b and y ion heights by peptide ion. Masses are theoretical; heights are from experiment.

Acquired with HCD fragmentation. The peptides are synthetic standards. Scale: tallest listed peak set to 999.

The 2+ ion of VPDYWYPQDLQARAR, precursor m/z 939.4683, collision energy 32
'175.119': 74 <y1>
'312.155': 37 <b3>
'475.219': 74 <b4>
'527.791': 111 <y9++>
'609.323': 74 <y10++>
'661.298': 74 <b5>
'702.363': 74 <y11++>
'714.437': 296 <y6>
'783.894': 999 <y12++>
'824.361': 111 <b6>
'841.408': 222 <y13++>
'889.934': 148 <y14++>
'1054.575': 222 <y9>
'1164.500': 74 <b9>
'1217.639': 37 <y10>

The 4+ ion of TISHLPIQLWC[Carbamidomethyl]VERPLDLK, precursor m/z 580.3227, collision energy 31
'147.113': 465 <y1>
'215.139': 279 <b2>
'260.197': 976 <y2>
'325.187': 209 <b6++>
'371.235': 70 <y6++>
'381.729': 70 <b7++>
'439.230': 232 <b4>
'445.758': 116 <b8++>
'552.314': 720 <b5>
'565.305': 534 <y9++>
'585.361': 116 <y5>
'589.659': 70 <y14+++>
'649.367': 232 <b6>
'658.345': 953 <y10++>
'675.355': 93 <b11++>
'702.051': 186 <y17+++>
'714.887': 999 <y11++>
'741.462': 256 <y6>
'762.451': 372 <b7>
'778.916': 604 <y12++>
'835.458': 116 <y13++>
'883.985': 418 <y14++>
'890.509': 232 <b8>
'940.527': 139 <y15++>
'969.573': 93 <y8>
'1003.594': 93 <b9>
'1129.603': 186 <y9>
'1315.683': 70 <y10>

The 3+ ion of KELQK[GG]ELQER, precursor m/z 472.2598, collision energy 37
'175.119': 370 <y1>
'258.145': 80 <b2>
'304.162': 290 <y2>
'371.229': 150 <b3>
'432.220': 699 <y3>
'499.287': 180 <b4>
'545.304': 999 <y4>
'556.309': 40 <b8++>
'674.347': 709 <y5>
'741.425': 20 <b5>
'870.468': 30 <b6>
'916.485': 90 <y6>
'1044.543': 30 <y7>

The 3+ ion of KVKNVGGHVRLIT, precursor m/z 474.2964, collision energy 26
'120.066': 749 <y1>
'369.735': 250 <y6++>
'410.743': 250 <b8++>
'502.335': 125 <y4>
'533.312': 125 <y10++>
'594.870': 250 <b11++>
'597.359': 999 <y11++>
'601.403': 375 <y5>
'646.893': 624 <y12++>
'651.412': 375 <b12++>

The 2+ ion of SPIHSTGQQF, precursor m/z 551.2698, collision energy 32
'166.086': 749 <y1>
'185.092': 130 <b2>
'294.145': 190 <y2>
'340.672': 50 <b7++>
'404.701': 539 <b8++>
'435.235': 519 <b4>
'468.730': 80 <b9++>
'522.267': 290 <b5>
'623.315': 230 <b6>
'680.336': 470 <b7>
'808.395': 999 <b8>
'936.453': 230 <b9>

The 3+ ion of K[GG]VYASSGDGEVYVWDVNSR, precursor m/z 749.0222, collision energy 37
'159.092': 190 <imm W>
'175.119': 440 <y1>
'262.151': 40 <y2>
'342.214': 90 <b2>
'376.194': 120 <y3>
'475.262': 559 <y4>
'505.277': 120 <b3>
'576.314': 130 <b4>
'590.289': 460 <y5>
'662.320': 80 <y11++>
'663.346': 100 <b5>
'776.369': 999 <y6>
'875.437': 460 <y7>
'922.427': 90 <b8>
'979.448': 100 <b9>
'1038.500': 460 <y8>
'1108.491': 240 <b10>
'1137.569': 110 <y9>
'1207.559': 60 <b11>

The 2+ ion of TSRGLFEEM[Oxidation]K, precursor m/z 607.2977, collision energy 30
'147.113': 290 <y1>
'189.087': 20 <b2>
'258.150': 20 <b5++>
'294.148': 390 <y2>
'345.188': 80 <b3>
'396.206': 20 <b7++>
'423.191': 70 <y3>
'460.727': 110 <b8++>
'515.294': 120 <b5>
'534.245': 20 <b9++>
'552.233': 50 <y4>
'662.362': 240 <b6>
'699.302': 50 <y5>
'791.405': 500 <b7>
'869.407': 50 <y7>
'920.447': 999 <b8>
'1067.483': 230 <b9>

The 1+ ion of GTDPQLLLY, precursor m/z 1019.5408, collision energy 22
'499.215': 40 <b5>
'612.299': 280 <b6>
'725.383': 829 <b7>
'746.445': 150 <y6>
'838.467': 999 <b8>
'861.472': 20 <y7>

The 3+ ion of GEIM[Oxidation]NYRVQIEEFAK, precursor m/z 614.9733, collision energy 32
'147.113': 214 <y1>
'187.071': 339 <b2>
'218.150': 196 <y2>
'300.155': 143 <b3>
'365.218': 161 <y3>
'447.191': 18 <b4>
'494.261': 107 <y4>
'560.311': 214 <y9++>
'623.304': 125 <y5>
'641.843': 268 <y10++>
'698.865': 839 <y11++>
'736.388': 161 <y6>
'772.382': 999 <y12++>
'828.924': 446 <y13++>
'864.446': 54 <y7>
'963.515': 71 <y8>

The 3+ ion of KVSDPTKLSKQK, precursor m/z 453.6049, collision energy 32
'147.113': 173 <y1>
'228.171': 53 <b2>
'275.171': 120 <y2>
'302.195': 27 <y5++>
'315.203': 27 <b3>
'366.242': 67 <y6++>
'403.266': 67 <y3>
'416.766': 80 <y7++>
'430.230': 466 <b4>
'465.293': 999 <y8++>
'490.298': 333 <y4>
'522.806': 67 <y9++>
'542.822': 40 <b10++>
'566.322': 293 <y10++>
'603.382': 440 <y5>
'606.851': 67 <b11++>
'615.856': 320 <y11++>
'628.330': 80 <b6>
'731.477': 213 <y6>
'756.425': 40 <b7>
'832.525': 133 <y7>
'929.578': 107 <y8>
'956.541': 27 <b9>
'1044.605': 13 <y9>

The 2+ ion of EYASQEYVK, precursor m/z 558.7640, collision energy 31
'147.113': 290 <y1>
'246.181': 200 <y2>
'293.113': 210 <b2>
'333.676': 20 <y5++>
'364.150': 10 <b3>
'377.193': 80 <y6++>
'409.245': 230 <y3>
'412.711': 30 <y7++>
'538.287': 340 <y4>
'579.241': 90 <b5>
'666.346': 320 <y5>
'753.378': 999 <y6>
'824.415': 959 <y7>
'987.478': 40 <y8>

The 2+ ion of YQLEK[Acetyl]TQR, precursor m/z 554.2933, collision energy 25
'175.119': 30 <y1>
'292.129': 639 <b2>
'303.178': 30 <y2>
'404.225': 90 <y3>
'405.213': 100 <b3>
'408.732': 60 <y6++>
'472.762': 70 <y7++>
'534.256': 30 <b4>
'574.331': 140 <y4>
'703.373': 310 <y5>
'704.361': 70 <b5>
'816.457': 999 <y6>
'944.516': 30 <y7>

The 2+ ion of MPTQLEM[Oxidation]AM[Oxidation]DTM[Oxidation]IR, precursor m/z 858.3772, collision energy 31
'175.119': 581 <y1>
'229.101': 345 <b2>
'288.203': 200 <y2>
'330.148': 836 <b3>
'435.238': 91 <y3>
'458.207': 999 <b4>
'536.286': 781 <y4>
'571.291': 527 <b5>
'629.777': 54 <y10++>
'651.313': 472 <y5>
'693.807': 54 <y11++>
'700.333': 327 <b6>
'744.331': 73 <y12++>
'792.857': 672 <y13++>
'798.348': 345 <y6>
'847.369': 91 <b7>
'869.386': 708 <y7>
'918.406': 73 <b8>
'1016.421': 599 <y8>
'1145.464': 799 <y9>
'1258.548': 690 <y10>
'1386.606': 91 <y11>
'1487.654': 200 <y12>

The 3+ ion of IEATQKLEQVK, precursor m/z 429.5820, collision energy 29
'147.113': 609 <y1>
'243.134': 310 <b2>
'246.181': 220 <y2>
'314.171': 20 <b3>
'374.240': 90 <y3>
'436.764': 70 <y7++>
'487.287': 490 <y8++>
'503.282': 250 <y4>
'522.806': 859 <y9++>
'587.327': 999 <y10++>
'616.366': 490 <y5>
'671.372': 40 <b6>
'744.461': 490 <y6>
'872.520': 130 <y7>
'973.568': 90 <y8>